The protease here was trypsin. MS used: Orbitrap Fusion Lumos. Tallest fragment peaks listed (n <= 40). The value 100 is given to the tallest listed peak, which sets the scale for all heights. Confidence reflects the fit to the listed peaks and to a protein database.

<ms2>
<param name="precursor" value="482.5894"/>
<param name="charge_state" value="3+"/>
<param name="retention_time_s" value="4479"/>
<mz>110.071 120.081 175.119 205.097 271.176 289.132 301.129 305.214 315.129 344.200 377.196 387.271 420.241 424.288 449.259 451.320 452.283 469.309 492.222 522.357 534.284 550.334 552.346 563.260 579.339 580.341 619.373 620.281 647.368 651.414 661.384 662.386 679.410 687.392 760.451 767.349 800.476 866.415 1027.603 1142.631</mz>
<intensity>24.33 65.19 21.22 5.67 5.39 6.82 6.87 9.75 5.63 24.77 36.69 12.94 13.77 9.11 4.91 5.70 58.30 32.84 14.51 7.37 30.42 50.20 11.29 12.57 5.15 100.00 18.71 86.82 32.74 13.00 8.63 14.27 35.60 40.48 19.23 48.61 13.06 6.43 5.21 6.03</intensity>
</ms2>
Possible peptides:
1. [TMTpro]-FQVFGADAMR (confidence 99%)
Elemental formula: C59[13C]7H101N15[15N]2O17S | Precursor mass error: +0.4 ppm | Bond coverage: 8 of 9 | Neutral mass: 1444.746 Da
Fragment assignments: {"y1+": 175.119, "y3+": 377.196, "y4+": 492.222, "y5+": 563.260, "y6+": 620.281, "y7+": 767.349, "y8+": 866.415, "b1+": 452.283, "b2+": 580.341, "b3+": 679.410, "y2-NH3+": 289.132, "b3-NH3+": 662.386, "a1+": 424.288, "a2+": 552.346, "a3+": 651.414, "FG internal": 205.097, "GADA internal": 315.129, "Imm-F": 120.081, "cleaved tag": 305.214}